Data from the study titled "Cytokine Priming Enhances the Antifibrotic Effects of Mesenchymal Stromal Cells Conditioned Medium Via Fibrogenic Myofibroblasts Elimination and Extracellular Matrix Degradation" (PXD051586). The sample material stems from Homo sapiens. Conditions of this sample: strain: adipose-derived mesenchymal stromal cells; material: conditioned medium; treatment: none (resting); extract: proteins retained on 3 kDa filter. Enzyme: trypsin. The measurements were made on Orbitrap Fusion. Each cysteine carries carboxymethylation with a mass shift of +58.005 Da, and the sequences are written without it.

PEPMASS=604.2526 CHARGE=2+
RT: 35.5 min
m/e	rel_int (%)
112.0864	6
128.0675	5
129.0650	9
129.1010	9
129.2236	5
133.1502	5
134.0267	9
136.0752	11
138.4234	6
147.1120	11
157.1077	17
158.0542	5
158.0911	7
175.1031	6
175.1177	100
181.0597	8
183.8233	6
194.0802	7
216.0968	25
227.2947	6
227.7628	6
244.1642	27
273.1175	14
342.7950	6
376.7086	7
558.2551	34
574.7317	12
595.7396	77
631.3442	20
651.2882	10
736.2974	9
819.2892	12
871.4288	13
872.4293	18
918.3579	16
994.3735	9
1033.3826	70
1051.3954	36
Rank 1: RGPCWCVDR (prob. 0.99)
Modified residues: only the fixed ones
Monoisotopic mass: 1206.4910 Da
Explained intensity: 55%
Cleavages seen: 5 of 8
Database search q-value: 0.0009
Taxon: Homo sapiens
Observed mass: 1206.491 Da
Stretches of unproven order: P3-C6
Labelled peaks: 112.0864 [Imm-R-NH3]; 157.1077 [y1-H2O]; 158.0911 [y1-NH3]; 175.1177 [y1]; 273.1175 [y2-NH3]; 595.7396 [p-NH3^2]; 819.2892 [b6]; 918.3579 [b7]; 994.3735 [y7]; 1033.3826 [b8]; 1051.3954 [y8]